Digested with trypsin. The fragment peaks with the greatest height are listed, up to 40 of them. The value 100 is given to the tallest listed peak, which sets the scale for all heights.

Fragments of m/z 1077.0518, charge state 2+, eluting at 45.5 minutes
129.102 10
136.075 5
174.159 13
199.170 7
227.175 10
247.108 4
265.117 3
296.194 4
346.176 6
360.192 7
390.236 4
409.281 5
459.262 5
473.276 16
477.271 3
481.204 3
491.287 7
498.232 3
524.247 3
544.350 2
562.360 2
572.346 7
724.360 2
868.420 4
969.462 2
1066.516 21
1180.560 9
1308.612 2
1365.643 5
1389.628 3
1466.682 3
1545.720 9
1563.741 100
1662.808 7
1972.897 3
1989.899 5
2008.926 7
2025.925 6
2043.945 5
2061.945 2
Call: LLYTVPTGQNPTGSSLSFDR
Confidence: 99%
Mods: none; Elemental formula: C95H149N25O32; Mass error: +4.2 ppm; Cleavages seen: 13 of 19
Matched peaks: 1563.741 [y15] | 1066.516 [y10] | 473.276 [b4-H2O] | 227.175 [b2] | 1545.720 [y15-H2O] | 1180.560 [y11] | 1662.808 [y16] | 491.287 [b4] | 572.346 [b5-H2O] | 136.075 [Y immonium] | 1365.643 [y13] | 868.420 [y8] | 247.108 [int(YT-H2O)] | 390.236 [b3] | 498.232 [int(PTGQN)] | 265.117 [int(YT)] | 1466.682 [y14] | 477.271 [int(LYTV)] | 524.247 [y4] | 969.462 [y9] | 1308.612 [y12] | 724.360 [y6]